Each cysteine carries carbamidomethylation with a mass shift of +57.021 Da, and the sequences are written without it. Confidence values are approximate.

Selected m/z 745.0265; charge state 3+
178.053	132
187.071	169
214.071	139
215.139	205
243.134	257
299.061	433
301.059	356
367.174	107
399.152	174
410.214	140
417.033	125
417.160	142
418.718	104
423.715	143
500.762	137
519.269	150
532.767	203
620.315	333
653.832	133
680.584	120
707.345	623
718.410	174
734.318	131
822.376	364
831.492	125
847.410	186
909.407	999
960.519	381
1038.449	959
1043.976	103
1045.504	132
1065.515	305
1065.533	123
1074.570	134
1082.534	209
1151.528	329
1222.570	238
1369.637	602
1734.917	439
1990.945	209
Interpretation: QNKENHIFALESDSGGFSPR, probability 90%
Monoisotopic mass: 2232.0560 Da
Cleavages seen: 9 of 19
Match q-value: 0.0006
From protein: Carboxypeptidase Q (SAMN05444388_10457, A0A1M5M5Z8)
Protein positions: 342-361
Measured neutral mass: 2232.058 Da
Peaks accounted for:
215.139: int LE-CO
243.134: int LE
367.174: b6-H2O++
423.715: b7-H2O++
532.767: b9-H2O++
620.315: y6
653.832: b11-H2O++
707.345: y7
734.318: b6-NH3
822.376: y8
847.410: b7-NH3
909.407: y9
1038.449: y10
1065.515: b9-NH3
1082.534: b9
1151.528: y11
1222.570: y12
1369.637: y13
1990.945: y18

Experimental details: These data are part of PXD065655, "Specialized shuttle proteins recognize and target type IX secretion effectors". Organism: Flavobacterium johnsoniae. Experimental condition: strain: CJ1827 (streptomycin-resistant derivative of ATCC 17061); material: cell lysate; medium: Casitone Yeast Extract (CYE); extract: anti-GFP co-immunoprecipitation after DSSO cross-linking. The digestion used trypsin. For these measurements the instrument was Q Exactive Plus. The peak lists were processed by MaxQuant, which moves fragments of known charge to their 1+ m/z.